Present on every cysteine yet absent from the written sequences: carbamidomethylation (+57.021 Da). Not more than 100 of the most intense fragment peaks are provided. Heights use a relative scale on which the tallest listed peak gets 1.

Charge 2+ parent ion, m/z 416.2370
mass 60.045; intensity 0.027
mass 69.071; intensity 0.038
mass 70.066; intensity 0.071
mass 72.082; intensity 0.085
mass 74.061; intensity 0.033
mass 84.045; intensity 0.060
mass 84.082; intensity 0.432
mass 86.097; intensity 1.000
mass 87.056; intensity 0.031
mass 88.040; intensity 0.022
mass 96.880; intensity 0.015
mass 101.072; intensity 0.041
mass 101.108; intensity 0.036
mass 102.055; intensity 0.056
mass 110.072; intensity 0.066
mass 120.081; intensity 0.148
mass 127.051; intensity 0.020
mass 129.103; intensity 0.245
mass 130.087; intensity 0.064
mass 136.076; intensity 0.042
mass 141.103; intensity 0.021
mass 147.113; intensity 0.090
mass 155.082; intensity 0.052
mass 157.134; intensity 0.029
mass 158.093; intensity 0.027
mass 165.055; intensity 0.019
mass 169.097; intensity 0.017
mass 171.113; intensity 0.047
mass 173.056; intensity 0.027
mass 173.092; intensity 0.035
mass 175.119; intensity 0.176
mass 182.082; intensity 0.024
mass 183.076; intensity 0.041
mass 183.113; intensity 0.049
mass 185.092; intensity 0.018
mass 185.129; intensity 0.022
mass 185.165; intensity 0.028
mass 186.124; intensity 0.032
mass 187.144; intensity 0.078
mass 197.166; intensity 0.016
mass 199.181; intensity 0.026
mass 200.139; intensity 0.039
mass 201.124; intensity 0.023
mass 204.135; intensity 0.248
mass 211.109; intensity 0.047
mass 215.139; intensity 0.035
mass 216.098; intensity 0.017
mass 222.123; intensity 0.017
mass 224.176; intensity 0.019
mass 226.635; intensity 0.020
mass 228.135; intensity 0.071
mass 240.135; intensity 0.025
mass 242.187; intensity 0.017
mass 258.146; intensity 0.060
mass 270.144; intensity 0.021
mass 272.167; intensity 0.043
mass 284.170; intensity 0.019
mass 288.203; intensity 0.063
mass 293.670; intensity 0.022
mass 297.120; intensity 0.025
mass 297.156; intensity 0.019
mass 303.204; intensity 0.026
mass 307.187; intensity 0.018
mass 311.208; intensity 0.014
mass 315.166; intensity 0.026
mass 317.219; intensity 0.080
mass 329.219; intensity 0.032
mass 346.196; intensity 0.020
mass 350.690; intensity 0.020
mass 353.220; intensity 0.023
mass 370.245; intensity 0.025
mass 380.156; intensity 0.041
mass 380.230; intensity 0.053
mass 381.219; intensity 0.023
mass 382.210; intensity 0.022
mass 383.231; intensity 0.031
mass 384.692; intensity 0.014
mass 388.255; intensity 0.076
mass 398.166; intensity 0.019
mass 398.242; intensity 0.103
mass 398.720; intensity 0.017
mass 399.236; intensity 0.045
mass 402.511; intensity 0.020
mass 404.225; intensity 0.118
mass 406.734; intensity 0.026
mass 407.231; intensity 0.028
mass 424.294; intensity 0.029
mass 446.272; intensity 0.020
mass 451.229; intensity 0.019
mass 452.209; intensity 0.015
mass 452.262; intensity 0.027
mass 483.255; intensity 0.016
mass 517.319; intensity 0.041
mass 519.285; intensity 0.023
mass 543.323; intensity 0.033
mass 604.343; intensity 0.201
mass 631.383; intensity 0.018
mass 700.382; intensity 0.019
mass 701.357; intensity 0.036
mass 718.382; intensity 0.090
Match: INSLTQR (95%)
Mods: none; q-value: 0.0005; Neutral mass: 830.459 Da; Order not fixed by the main ion series: T5-Q6
Fragment annotation: Imm-S (60.045); Imm-T (74.061); Imm-Q-NH3 (84.045); Imm-L/I (86.097); Imm-N (87.056); Imm-Q (101.072); y1-NH3 (158.093); y1 (175.119); a2 (200.139); b2-NH3 (211.109); b2 (228.135); y5-H2O 2+ (293.670); b3-H2O (297.156); b3 (315.166); y6-H2O 2+ (350.690); y3 (404.225); precursor-H2O 2+ (407.231); y5 (604.343); y6-H2O (700.382); y6-NH3 (701.357); y6 (718.382)

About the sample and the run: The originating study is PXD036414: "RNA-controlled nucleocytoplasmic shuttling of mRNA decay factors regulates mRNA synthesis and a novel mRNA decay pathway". Origin (species): Saccharomyces cerevisiae. The sample: treatment: anti-FLAG pull-down (bait Xrn1-FLAG); extract: SDS-PAGE in-gel tryptic digest. Enzyme used for proteolysis: trypsin. Mass spectrometer: Q Exactive. Fragmentation method: HCD.